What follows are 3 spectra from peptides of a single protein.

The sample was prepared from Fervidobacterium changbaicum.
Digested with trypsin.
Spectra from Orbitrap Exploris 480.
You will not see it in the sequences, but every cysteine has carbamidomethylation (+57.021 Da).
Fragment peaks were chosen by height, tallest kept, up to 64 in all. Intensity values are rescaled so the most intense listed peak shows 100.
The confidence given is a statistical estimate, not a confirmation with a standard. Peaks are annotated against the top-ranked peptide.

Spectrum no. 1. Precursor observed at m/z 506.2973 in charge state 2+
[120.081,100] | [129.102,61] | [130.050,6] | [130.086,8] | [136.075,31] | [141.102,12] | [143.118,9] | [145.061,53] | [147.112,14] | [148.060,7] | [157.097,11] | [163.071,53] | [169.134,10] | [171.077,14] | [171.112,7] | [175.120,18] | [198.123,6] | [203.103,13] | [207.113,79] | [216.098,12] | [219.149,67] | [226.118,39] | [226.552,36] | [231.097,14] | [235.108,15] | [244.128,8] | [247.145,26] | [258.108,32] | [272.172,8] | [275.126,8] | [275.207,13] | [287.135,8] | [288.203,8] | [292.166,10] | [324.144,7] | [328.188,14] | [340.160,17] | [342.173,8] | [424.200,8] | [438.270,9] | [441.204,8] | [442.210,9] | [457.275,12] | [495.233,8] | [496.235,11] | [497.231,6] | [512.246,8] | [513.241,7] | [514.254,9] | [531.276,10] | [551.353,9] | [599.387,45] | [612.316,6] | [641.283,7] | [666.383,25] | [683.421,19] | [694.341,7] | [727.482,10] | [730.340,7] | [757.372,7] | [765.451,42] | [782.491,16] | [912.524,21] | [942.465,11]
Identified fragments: 147.112 y1 +K; 275.207 y2 +K; 438.270 y3 +Y; 551.353 y4 +L; 666.383 y5 +D; 765.451 y6 +V; 912.524 y7 +F; 247.145 b2 +VF; 129.102 y1-H2O; 130.086 y1-NH3; 219.149 a2; 328.188 int(VDL); 120.081 imm. F; 136.075 imm. Y
Sequence: VFVDLYKK, probability 0.99

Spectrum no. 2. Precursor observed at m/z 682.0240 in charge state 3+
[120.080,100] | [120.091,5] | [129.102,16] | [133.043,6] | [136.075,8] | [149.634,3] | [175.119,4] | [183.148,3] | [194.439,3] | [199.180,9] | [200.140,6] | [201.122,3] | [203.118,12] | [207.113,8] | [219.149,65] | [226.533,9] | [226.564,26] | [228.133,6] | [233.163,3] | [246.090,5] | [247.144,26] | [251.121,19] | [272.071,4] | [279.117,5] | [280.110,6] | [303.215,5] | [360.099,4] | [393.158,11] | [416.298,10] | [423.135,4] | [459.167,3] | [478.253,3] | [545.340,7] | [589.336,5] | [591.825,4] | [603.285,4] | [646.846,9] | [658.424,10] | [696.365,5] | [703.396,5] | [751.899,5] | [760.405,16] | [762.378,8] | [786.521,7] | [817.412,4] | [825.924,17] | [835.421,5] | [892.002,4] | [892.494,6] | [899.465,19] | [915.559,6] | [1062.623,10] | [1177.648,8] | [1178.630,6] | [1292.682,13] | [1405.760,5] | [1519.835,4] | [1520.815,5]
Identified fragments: 303.215 y2 +RK; 416.298 y3 +I; 545.340 y4 +E; 658.424 y5 +I; 786.521 y6 +K; 915.559 y7 +E; 1062.623 y8 +F; 1177.648 y9 +D; 589.336 y9²⁺; 1292.682 y10 +D; 646.846 y10²⁺; 1405.760 y11 +L; 703.396 y11²⁺; 1519.835 y12 +N; 760.405 y12²⁺; 825.924 y13²⁺ +M; 899.465 y14²⁺ +F; 247.144 b2 +FV; 129.102 y1-H2O; 200.140 y3-NH3²⁺; 751.899 y12-NH3²⁺; 817.412 y13-NH3²⁺; 219.149 a2; 228.133 int(NL); 246.090 int(MN); 251.121 int(FM-CO); 279.117 int(FM); 393.158 int(FMN); 120.080 imm. F
Sequence: FVFMNLDDFEKIEIRK, probability 0.99

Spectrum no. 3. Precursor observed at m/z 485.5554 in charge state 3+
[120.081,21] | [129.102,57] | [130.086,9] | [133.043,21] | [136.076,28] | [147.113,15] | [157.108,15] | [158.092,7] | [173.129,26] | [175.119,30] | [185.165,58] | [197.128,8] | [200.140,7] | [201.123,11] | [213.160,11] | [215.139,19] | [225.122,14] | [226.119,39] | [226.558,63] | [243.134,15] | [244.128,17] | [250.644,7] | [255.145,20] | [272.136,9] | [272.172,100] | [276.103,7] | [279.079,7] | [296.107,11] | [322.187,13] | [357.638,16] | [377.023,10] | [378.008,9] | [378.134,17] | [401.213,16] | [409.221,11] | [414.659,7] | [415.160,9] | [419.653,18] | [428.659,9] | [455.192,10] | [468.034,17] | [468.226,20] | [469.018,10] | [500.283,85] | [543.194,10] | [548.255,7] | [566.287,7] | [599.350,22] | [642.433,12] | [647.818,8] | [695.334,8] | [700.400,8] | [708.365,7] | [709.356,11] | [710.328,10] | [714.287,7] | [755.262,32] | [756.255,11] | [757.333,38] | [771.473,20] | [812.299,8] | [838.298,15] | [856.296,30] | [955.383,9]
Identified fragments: 175.119 y1 +R; 272.172 y2 +P; 401.213 y3 +E; 500.283 y4 +V; 250.644 y4²⁺; 599.350 y5 +V; 700.400 y6 +T; 566.287 y9²⁺ +RCD; 647.818 y10²⁺ +Y; 755.262 b5; 378.134 b5²⁺; 856.296 b6 +T; 428.659 b6²⁺; 955.383 b7 +V; 157.108 y1-H2O; 158.092 y1-NH3; 255.145 y2-NH3; 838.298 b6-H2O; 419.653 b6-H2O²⁺; 133.043 a1; 296.107 a2; 173.129 int(TV-CO); 201.123 int(TV); 136.076 imm. Y
Sequence: CYRCDTVVEPR, probability 0.99

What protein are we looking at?
Valine--tRNA ligase (valS, A0ABX5QU96).

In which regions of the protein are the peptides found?
VFVDLYKK (155-162), CYRCDTVVEPR (342-352), FVFMNLDDFEKIEIRK (581-596).

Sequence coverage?
4%, that is 35 of 867 residues.